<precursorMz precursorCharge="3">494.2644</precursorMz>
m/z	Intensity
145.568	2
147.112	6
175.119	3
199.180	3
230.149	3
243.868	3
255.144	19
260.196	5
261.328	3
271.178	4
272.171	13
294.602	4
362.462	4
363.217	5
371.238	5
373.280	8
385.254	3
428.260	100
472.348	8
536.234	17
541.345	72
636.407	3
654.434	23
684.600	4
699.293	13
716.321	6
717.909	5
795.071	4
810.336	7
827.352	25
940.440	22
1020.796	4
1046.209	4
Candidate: KEDYYQILGVPR, probability 99%
Formula: C68H105N17O20
Calculated monoisotopic mass: 1479.7722 Da
Precursor mass error: -0.5 ppm
Intensity explained: 79%
Bond coverage: 8 of 11
Protein match: DnaJ homolog subfamily A member 3, mitochondrial (DNAJA3, Q96EY1)
Position in protein: 91-102
Species: Homo sapiens
Measured neutral mass: 1479.771 Da
Peptide ends: one end was not made by the enzyme
Residues whose order the peaks leave open: K1-Y4
Fragment annotation:
ion	m/z
y1	175.12
a2	230.15
y2-NH3	255.14
y5²⁺	271.18
y2	272.17
y3	371.24
y4	428.26
b4	536.23
y5	541.35
y6	654.43
b5	699.29
b6-NH3	810.34
b6	827.35
b7	940.44

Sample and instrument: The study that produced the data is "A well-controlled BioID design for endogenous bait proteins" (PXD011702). The sample originates from Homo sapiens. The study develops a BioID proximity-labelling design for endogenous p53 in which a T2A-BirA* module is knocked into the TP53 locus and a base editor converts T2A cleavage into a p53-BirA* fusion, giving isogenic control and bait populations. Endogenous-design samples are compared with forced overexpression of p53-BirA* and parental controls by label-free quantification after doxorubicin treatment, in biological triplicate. The sample: strain: HCT116; material: cells; treatment: doxorubicin and biotin; dose: doxorubicin 1 µM; biotin 50 µM; time: 24 h; medium: McCoy's 5A with dialyzed FBS; extract: streptavidin enrichment of biotinylated proteins. Digestion: trypsin. For these measurements the instrument was Q Exactive. Peaks come from MaxQuant's processed lists, in which most multiply charged fragments are given as 1+.